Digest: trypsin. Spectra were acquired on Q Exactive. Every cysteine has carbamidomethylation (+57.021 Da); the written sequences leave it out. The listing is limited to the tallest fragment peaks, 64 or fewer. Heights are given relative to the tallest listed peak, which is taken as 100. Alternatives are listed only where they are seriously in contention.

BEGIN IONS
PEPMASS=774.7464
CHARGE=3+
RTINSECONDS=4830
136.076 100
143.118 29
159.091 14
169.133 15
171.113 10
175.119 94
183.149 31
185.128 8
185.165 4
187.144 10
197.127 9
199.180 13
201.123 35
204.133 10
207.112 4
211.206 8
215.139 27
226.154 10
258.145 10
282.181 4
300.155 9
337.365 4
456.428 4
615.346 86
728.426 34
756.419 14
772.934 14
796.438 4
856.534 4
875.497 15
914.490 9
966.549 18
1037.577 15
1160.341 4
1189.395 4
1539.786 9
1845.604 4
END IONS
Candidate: SGLADPNKPYGSFLFLGPTGVGK, probability 60%
Measured neutral mass: 2321.217 Da
Assigned peaks: 136.076 = imm(Y), 204.133 = y2, 258.145 = b3, 300.155 = internal LAD, 615.346 = y7, 728.426 = y8, 875.497 = y9